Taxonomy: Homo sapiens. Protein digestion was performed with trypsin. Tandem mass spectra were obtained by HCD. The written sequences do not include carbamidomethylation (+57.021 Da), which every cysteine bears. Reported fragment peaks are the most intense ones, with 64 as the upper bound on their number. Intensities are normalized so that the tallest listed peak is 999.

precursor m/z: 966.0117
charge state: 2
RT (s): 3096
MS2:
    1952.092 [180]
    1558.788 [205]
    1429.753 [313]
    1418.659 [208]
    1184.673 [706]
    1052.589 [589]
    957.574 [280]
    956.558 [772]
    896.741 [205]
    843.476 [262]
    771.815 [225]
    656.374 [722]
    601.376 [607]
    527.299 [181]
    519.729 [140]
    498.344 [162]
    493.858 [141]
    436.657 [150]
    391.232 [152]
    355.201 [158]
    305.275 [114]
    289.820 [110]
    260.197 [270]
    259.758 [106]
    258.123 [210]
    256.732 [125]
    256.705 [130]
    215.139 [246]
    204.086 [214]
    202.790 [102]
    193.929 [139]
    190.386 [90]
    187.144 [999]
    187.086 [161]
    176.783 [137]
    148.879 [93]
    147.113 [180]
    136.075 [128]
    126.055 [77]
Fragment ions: y1 +K 147.113 | y2 +I 260.197 | y5 +PLM 601.376 | y7 +QN 843.476 | y8 +L 956.558 | y10 +DI 1184.673 | y12 +NM 1429.753 | b2 +TI 215.139 | b4-H2O 355.201 | a2 187.144
Likeliest peptide: TISAQNMDILQNPLMIK isolated at M+1
Confidence: 0.90
Alternative assignments: none
Modified residues: none; Chemical formula: C83H144N22O26S2; Matched intensity: 45%; Protein match: Alpha-N-acetylgalactosaminidase (NAGA, P17050); Position in protein: 288-304; Species: Homo sapiens